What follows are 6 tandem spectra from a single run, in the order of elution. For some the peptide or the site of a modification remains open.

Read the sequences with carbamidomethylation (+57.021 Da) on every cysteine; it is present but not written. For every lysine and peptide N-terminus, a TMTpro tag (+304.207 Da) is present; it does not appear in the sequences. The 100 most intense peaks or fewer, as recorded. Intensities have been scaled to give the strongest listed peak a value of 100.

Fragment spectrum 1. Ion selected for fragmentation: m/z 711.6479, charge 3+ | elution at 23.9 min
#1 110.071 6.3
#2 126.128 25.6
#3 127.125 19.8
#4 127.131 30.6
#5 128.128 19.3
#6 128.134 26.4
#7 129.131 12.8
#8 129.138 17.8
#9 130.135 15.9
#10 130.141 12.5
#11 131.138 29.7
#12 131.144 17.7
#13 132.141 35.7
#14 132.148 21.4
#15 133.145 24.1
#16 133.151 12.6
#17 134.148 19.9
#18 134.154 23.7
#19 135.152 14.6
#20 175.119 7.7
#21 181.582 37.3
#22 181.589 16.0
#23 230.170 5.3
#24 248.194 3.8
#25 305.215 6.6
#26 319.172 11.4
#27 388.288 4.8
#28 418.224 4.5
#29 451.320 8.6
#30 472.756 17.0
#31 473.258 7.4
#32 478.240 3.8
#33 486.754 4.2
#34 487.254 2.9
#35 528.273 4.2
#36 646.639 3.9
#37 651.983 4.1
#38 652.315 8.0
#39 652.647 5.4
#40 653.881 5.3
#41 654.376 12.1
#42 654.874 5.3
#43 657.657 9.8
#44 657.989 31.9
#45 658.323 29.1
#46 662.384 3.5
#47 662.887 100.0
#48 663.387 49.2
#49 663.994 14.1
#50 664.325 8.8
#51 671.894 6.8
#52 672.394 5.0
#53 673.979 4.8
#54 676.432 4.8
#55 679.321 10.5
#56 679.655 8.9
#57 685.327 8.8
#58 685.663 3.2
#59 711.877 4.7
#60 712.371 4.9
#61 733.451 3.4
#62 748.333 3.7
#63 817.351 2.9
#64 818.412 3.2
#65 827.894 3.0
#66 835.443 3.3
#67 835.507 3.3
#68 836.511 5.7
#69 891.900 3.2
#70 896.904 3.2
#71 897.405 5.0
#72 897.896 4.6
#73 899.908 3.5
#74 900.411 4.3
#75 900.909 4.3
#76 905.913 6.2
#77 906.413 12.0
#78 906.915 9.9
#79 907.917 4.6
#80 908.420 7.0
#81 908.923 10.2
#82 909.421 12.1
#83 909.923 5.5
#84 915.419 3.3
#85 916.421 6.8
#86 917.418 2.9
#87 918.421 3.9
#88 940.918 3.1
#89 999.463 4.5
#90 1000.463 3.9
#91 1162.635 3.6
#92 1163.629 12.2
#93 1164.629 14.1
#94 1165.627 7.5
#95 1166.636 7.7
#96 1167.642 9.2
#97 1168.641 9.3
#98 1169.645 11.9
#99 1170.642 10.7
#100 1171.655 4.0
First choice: REMNHM[+15.9949]VS[+79.9663]NSNNGSR (90%)
Formula: C73[13C]7H135N28[15N]2O32PS2
Monoisotopic mass: 2131.9213 Da
Observed mass: 2131.922 Da
Order not shown by the fragments: R1-N4, M6-S8, N9-N12, G13-S14
Marked peaks:
mz,ion
110.07,H immonium
126.13,tag reporter
127.13,tag reporter
127.13,tag reporter
128.13,tag reporter
128.13,tag reporter
129.13,tag reporter
129.14,tag reporter
130.14,tag reporter
130.14,tag reporter
131.14,tag reporter
131.14,tag reporter
132.14,tag reporter
132.15,tag reporter
133.15,tag reporter
133.15,tag reporter
134.15,tag reporter
134.15,tag reporter
135.15,tag reporter
175.12,y1
305.22,intact tag
319.17,y3
418.22,b4^2+
478.24,b5-NH3^2+
486.75,b5^2+
487.25,b5^2+ M+1
748.33,y7
817.35,y8-H3PO4
818.41,b4-NH3
835.44,b4
916.42,y9-H3PO4
917.42,y9-H3PO4 M+1

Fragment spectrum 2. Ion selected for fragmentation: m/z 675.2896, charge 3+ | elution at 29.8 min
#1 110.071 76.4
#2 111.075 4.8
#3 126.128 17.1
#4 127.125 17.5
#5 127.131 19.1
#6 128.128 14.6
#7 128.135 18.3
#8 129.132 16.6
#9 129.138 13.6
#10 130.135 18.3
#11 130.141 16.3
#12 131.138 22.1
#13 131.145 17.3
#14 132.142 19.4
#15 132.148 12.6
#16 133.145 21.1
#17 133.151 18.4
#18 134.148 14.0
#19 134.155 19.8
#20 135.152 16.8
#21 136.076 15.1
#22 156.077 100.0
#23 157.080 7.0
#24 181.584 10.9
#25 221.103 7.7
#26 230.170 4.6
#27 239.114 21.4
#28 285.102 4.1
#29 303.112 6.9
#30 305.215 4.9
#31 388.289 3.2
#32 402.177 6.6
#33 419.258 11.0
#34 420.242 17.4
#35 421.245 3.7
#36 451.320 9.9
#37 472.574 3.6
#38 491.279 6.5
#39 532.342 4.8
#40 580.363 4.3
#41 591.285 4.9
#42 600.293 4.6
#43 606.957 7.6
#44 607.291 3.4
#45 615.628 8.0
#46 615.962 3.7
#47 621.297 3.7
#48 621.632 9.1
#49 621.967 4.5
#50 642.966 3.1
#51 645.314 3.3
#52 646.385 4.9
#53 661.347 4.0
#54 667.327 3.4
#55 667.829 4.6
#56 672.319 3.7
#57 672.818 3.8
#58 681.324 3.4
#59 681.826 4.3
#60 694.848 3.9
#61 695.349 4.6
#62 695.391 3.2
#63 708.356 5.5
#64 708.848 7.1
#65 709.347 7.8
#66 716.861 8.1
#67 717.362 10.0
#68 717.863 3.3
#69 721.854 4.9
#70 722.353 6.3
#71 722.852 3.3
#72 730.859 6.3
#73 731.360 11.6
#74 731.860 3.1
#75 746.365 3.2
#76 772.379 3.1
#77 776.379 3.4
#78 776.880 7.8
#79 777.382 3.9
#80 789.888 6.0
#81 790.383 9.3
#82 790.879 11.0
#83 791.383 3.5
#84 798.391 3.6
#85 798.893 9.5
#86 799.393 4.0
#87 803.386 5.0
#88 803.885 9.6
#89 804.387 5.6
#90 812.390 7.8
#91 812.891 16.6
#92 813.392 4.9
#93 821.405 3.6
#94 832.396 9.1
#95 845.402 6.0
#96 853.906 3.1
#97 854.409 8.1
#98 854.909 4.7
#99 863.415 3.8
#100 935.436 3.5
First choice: DATS[+79.9663]EHDRYVYM[+15.9949]H (75%); or DAT[+79.9663]SEHDRYVYM[+15.9949]H (20%)
Observed mass: 2022.847 Da
Marked peaks (top candidate):
mz,ion
110.07,H immonium
111.08,H immonium M+1
126.13,tag reporter
127.13,tag reporter
127.13,tag reporter
128.13,tag reporter
128.14,tag reporter
129.13,tag reporter
129.14,tag reporter
130.14,tag reporter
130.14,tag reporter
131.14,tag reporter
131.15,tag reporter
132.14,tag reporter
132.15,tag reporter
133.15,tag reporter
133.15,tag reporter
134.15,tag reporter
134.16,tag reporter
135.15,tag reporter
136.08,Y immonium
156.08,y1
157.08,y1 M+1
239.11,y2-CH4SO
285.10,y2-H2O
303.11,y2
305.22,intact tag
402.18,y3-CH4SO
420.24,b1
421.25,b1 M+1
491.28,b2
661.35,b4-H3PO4
681.32,b9-H3PO4^2+
681.83,b9-H3PO4^2+ M+1
730.86,b10-H3PO4^2+
812.39,b11-H3PO4^2+
935.44,y7-CH4SO

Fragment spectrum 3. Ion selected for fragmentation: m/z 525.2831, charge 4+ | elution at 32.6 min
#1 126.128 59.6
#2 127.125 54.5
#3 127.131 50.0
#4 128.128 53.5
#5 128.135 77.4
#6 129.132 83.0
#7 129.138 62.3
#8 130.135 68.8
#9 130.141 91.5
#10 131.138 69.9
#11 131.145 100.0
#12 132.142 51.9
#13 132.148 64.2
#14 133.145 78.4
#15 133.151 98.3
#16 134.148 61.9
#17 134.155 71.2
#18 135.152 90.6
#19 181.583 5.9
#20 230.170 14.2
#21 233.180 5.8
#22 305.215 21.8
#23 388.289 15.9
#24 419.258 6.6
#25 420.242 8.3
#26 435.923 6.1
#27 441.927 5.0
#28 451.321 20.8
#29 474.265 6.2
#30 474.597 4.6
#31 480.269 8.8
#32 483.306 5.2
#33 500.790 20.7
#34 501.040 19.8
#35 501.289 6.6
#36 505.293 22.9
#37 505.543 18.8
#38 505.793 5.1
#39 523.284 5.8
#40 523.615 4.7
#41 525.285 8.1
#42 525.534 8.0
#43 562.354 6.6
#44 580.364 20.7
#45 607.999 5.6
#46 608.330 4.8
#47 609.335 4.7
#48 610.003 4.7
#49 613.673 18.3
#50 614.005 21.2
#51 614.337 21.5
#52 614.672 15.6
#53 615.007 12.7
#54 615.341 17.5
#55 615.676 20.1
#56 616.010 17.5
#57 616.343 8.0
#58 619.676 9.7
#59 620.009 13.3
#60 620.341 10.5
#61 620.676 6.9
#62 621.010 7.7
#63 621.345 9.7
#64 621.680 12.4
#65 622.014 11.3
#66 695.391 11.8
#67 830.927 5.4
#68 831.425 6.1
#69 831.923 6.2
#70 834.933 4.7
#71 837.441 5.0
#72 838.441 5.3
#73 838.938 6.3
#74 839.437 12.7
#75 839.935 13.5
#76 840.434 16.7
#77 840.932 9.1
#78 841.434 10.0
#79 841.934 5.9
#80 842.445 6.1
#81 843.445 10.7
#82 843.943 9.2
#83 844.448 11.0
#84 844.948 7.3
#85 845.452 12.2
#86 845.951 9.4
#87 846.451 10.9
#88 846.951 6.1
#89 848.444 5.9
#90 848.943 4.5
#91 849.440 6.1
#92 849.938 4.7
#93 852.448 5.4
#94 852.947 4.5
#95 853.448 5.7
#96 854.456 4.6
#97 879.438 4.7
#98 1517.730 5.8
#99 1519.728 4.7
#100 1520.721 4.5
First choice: NNKRS[+79.9663]DDEK (99%)
Formula: C66[13C]21H148N19[15N]6O31P
Monoisotopic mass: 2097.1037 Da
Observed mass: 2097.103 Da
Order not shown by the fragments: N2-K3, R4-D6
Marked peaks:
mz,ion
126.13,tag reporter
127.13,tag reporter
127.13,tag reporter
128.13,tag reporter
128.14,tag reporter
129.13,tag reporter
129.14,tag reporter
130.14,tag reporter
130.14,tag reporter
131.14,tag reporter
131.15,tag reporter
132.14,tag reporter
132.15,tag reporter
133.15,tag reporter
133.15,tag reporter
134.15,tag reporter
134.16,tag reporter
135.15,tag reporter
305.22,intact tag
419.26,b1
451.32,y1
483.31,b3^2+
500.79,p-H3PO4^4+
501.04,p-H3PO4^4+ M+1
501.29,p-H3PO4^4+ M+2
525.29,p^4+
525.53,p^4+ M+1
562.35,y2-H2O
580.36,y2
695.39,y3
831.43,y8-H2O^2+
831.92,y8-H2O^2+ M+1
840.43,y8^2+
840.93,y8^2+ M+1
841.43,y8^2+ M+2
841.93,y8^2+ M+3
879.44,y5-H3PO4

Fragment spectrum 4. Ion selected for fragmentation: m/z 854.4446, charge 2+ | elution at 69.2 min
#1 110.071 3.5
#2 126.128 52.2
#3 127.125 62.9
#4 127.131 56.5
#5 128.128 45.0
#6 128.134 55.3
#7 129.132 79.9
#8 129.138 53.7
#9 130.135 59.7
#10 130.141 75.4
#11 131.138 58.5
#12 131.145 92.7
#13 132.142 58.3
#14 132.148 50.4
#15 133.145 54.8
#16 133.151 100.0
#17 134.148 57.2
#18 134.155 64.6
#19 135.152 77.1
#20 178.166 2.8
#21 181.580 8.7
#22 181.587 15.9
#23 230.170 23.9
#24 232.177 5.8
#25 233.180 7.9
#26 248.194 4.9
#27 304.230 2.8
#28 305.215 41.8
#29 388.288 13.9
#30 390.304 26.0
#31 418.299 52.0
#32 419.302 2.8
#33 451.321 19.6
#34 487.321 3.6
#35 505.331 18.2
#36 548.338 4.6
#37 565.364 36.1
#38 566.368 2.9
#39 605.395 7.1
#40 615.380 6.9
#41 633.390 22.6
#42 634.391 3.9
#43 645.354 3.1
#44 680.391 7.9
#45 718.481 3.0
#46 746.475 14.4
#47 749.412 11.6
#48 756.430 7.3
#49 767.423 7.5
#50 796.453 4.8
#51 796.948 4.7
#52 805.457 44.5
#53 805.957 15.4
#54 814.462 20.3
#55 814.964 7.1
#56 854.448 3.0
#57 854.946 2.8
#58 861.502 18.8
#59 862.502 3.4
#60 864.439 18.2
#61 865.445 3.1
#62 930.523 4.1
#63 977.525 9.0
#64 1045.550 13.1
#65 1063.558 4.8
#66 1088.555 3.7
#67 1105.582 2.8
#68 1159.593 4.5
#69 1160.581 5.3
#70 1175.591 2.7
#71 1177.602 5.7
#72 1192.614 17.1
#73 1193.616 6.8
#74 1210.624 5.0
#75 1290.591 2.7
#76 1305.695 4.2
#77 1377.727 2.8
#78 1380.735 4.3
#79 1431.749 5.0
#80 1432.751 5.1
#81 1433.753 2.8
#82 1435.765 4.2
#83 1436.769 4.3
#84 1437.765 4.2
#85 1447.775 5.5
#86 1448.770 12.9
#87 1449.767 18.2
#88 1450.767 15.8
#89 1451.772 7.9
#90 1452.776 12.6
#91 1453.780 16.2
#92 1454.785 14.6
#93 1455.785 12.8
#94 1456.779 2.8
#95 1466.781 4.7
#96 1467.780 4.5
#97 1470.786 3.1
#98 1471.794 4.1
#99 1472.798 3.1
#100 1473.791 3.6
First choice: ISQLDS[+79.9663]DNK (99%)
Formula: C57[13C]14H121N14[15N]4O27P
Monoisotopic mass: 1706.8737 Da
Observed mass: 1706.875 Da
Order not shown by the fragments: none
Marked peaks:
mz,ion
126.13,tag reporter
127.13,tag reporter
127.13,tag reporter
128.13,tag reporter
128.13,tag reporter
129.13,tag reporter
129.14,tag reporter
130.14,tag reporter
130.14,tag reporter
131.14,tag reporter
131.15,tag reporter
132.14,tag reporter
132.15,tag reporter
133.15,tag reporter
133.15,tag reporter
134.15,tag reporter
134.16,tag reporter
135.15,tag reporter
305.22,intact tag
390.30,a1
418.30,b1
419.30,b1 M+1
451.32,y1
487.32,b2-H2O
505.33,b2
548.34,y2-NH3
565.36,y2
566.37,y2 M+1
605.40,a3
615.38,b3-H2O
633.39,b3
634.39,b3 M+1
680.39,y3
718.48,a4
746.48,b4
749.41,y4-H3PO4
805.46,p-H3PO4^2+
805.96,p-H3PO4^2+ M+1
854.45,p^2+
854.95,p^2+ M+1
861.50,b5
862.50,b5 M+1
864.44,y5-H3PO4
865.45,y5-H3PO4 M+1
930.52,b6-H3PO4
977.53,y6-H3PO4
1045.55,b7-H3PO4
1105.58,y7-H3PO4
1159.59,b8-H3PO4
1192.61,y8-H3PO4
1193.62,y8-H3PO4 M+1
1290.59,y8

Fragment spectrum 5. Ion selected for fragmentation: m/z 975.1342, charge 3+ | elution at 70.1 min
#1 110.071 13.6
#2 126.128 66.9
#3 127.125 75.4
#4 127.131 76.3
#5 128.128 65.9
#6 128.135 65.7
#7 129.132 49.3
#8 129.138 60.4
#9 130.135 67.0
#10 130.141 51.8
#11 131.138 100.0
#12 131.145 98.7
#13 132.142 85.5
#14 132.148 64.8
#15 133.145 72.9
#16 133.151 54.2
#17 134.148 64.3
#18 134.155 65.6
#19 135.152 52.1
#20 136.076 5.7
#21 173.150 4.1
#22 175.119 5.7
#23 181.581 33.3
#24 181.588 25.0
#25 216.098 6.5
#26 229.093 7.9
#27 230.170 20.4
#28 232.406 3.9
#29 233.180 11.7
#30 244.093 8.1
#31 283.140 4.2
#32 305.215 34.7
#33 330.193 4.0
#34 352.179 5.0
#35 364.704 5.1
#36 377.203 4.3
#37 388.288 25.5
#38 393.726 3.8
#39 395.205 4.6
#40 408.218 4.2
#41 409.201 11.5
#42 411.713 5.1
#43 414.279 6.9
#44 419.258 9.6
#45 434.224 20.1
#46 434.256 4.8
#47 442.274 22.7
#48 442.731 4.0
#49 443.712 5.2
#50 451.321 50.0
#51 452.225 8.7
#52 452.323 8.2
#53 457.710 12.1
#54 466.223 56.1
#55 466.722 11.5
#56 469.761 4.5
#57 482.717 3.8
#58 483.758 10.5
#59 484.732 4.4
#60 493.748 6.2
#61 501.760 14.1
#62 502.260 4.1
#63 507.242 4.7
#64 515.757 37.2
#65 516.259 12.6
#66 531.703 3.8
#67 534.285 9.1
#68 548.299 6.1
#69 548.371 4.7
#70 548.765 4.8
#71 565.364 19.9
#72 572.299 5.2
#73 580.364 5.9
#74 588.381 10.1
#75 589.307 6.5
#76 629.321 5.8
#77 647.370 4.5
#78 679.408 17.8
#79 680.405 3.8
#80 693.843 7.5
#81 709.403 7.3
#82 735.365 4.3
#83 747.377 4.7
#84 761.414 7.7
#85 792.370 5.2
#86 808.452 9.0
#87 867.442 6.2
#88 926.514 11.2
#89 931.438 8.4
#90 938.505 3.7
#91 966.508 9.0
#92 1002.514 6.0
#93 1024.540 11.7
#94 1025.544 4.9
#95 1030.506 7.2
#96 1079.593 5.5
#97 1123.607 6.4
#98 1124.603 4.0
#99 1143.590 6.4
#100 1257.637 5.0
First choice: HM[+15.9949]NNNVINETTNVS[+79.9663]FENNK (98%)
Formula: C107[13C]14H194N31[15N]4O44PS
Monoisotopic mass: 2922.3828 Da
Observed mass: 2922.381 Da
Order not shown by the fragments: T10-F15
Marked peaks:
mz,ion
110.07,H immonium
126.13,tag reporter
127.13,tag reporter
127.13,tag reporter
128.13,tag reporter
128.14,tag reporter
129.13,tag reporter
129.14,tag reporter
130.14,tag reporter
130.14,tag reporter
131.14,tag reporter
131.15,tag reporter
132.14,tag reporter
132.15,tag reporter
133.15,tag reporter
133.15,tag reporter
134.15,tag reporter
134.16,tag reporter
135.15,tag reporter
216.10,internal TN
229.09,internal NN
244.09,internal NE
305.22,intact tag
352.18,b3^2+
409.20,b4^2+
414.28,a1
442.27,b1
451.32,y1
452.32,y1 M+1
457.71,b5-NH3^2+
466.22,b5^2+
466.72,b5^2+ M+1
507.24,b6-NH3^2+
515.76,b6^2+
516.26,b6^2+ M+1
565.36,y2
572.30,b7^2+
589.31,b2
629.32,b8^2+
679.41,y3
680.41,y3 M+1
693.84,b9^2+
735.37,b10-H2O^2+
808.45,y4
867.44,b5-CH4SO
931.44,b5
966.51,b6-CH4SO
1002.51,a6
1024.54,y6-H3PO4
1025.54,y6-H3PO4 M+1
1030.51,b6
1079.59,b7-CH4SO
1123.61,y7-H3PO4
1124.60,y7-H3PO4 M+1
1143.59,b7
1257.64,b8

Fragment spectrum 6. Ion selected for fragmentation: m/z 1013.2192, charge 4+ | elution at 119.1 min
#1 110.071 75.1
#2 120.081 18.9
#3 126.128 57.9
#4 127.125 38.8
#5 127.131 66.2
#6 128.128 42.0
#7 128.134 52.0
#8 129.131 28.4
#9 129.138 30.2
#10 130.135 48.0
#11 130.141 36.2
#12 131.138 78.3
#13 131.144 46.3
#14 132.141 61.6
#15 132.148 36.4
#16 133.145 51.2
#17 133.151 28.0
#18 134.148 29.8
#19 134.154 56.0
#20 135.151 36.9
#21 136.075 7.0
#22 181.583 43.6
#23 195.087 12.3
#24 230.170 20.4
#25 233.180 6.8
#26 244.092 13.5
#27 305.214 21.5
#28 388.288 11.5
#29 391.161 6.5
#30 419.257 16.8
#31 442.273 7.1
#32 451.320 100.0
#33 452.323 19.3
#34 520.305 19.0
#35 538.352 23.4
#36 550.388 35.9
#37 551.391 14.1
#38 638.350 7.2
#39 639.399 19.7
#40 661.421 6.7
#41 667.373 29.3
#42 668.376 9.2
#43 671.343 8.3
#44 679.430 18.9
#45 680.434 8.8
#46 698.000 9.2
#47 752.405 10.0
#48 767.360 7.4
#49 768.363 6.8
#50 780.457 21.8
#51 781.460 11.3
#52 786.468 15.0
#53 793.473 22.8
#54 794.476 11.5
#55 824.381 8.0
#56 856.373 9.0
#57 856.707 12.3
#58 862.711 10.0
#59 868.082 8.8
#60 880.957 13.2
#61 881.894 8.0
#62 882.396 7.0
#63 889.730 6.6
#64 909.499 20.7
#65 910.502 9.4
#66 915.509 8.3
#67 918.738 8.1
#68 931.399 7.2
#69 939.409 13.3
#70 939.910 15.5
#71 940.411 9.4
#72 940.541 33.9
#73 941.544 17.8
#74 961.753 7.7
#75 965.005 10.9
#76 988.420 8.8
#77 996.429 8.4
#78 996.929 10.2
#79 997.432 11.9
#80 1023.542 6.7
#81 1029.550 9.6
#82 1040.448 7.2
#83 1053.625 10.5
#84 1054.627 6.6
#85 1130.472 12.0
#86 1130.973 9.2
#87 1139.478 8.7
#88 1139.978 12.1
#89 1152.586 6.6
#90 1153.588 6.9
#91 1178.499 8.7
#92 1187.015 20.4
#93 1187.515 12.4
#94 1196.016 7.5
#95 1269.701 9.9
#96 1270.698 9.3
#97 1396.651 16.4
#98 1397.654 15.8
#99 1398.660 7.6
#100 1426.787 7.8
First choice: NTFLENEEDHNDDNSS[+79.9663]ELHGVSEIFNEVK (55%); or NTFLENEEDHNDDNS[+79.9663]SELHGVSEIFNEVK (45%)
Observed mass: 4048.848 Da
Marked peaks (top candidate):
mz,ion
110.07,H immonium
120.08,F immonium
126.13,tag reporter
127.13,tag reporter
127.13,tag reporter
128.13,tag reporter
128.13,tag reporter
129.13,tag reporter
129.14,tag reporter
130.14,tag reporter
130.14,tag reporter
131.14,tag reporter
131.14,tag reporter
132.14,tag reporter
132.15,tag reporter
133.15,tag reporter
133.15,tag reporter
134.15,tag reporter
134.15,tag reporter
135.15,tag reporter
195.09,internal HG
244.09,internal EN
305.21,intact tag
391.16,internal FNE
419.26,b1
451.32,y1
452.32,y1 M+1
520.31,b2
550.39,y2
551.39,y2 M+1
661.42,y3-H2O
667.37,b3
668.38,b3 M+1
679.43,y3
680.43,y3 M+1
767.36,b10^2+
780.46,b4
781.46,b4 M+1
793.47,y4
794.48,y4 M+1
824.38,b11^2+
881.89,b12^2+
882.40,b12^2+ M+1
909.50,b5
910.50,b5 M+1
939.41,b13^2+
939.91,b13^2+ M+1
940.41,b13^2+ M+2
940.54,y5
941.54,y5 M+1
996.43,b14^2+
996.93,b14^2+ M+1
997.43,b14^2+ M+2
1023.54,b6
1053.63,y6
1054.63,y6 M+1
1152.59,b7
1153.59,b7 M+1
1269.70,y8
1270.70,y8 M+1
1396.65,b9
1397.65,b9 M+1
1398.66,b9 M+2

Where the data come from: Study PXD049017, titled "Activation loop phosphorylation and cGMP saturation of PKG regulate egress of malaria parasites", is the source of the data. The sample under study is from Plasmodium falciparum 3D7. Sample conditions: strain: 3D7; material: schizonts; treatment: compound 2 for 2 h then washout for 15 min; extract: phosphopeptides (SMOAC TiO2 and Fe-NTA), high pH reversed-phase fraction; tmt mix: PKG-GFP control, pkg T695A and pkg T695E lines (rapamycin treated), 3 biological x 2 technical replicates; fraction: 4. Cleavage enzyme: trypsin. Mass spectrometer Orbitrap Eclipse, fragmentation HCD.